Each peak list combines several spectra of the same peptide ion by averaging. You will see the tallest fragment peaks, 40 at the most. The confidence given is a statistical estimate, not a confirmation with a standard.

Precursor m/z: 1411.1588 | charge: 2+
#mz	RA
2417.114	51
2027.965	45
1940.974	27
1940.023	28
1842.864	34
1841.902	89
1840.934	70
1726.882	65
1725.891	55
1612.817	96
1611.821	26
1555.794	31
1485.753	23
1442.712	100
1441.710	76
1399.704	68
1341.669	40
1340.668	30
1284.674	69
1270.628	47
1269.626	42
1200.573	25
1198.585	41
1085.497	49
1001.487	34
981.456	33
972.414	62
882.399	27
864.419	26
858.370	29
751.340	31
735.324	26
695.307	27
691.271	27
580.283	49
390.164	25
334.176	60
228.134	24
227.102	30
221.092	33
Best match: GYIAPEYWDN[+0.9840]GITAALLNYDFSGNR - 99%
Molecular formula: C129H181N31O41
Matched intensity: 62%
Backbone bonds with an ion: 16 of 24
Stretches of unproven order: G1-Y2, P5-Y7, G11-I12, F21-R25
Interpreted peaks: 580.283: y(5), 695.307: y(6), 858.370: y(7), 972.414: y(8), 1085.497: y(9), 1198.585: y(10), 1269.626: y(11), 1340.668: y(12), 1441.710: y(13), 1611.821: y(15), 1726.882: y(16), 1841.902: y(17), 2027.965: y(18), 2417.114: y(21), 221.092: b(2), 334.176: b(3), 1200.573: y(21)-NH3++, 227.102: internal PE, 228.134: internal LN, 390.164: internal PEY, 691.271: internal PEYWD, 1270.628: y(11) iso1, 1341.669: y(12) iso1, 1442.712: y(13) iso1

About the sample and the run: The material is from Escherichia coli. Fragmentation technique: HCD.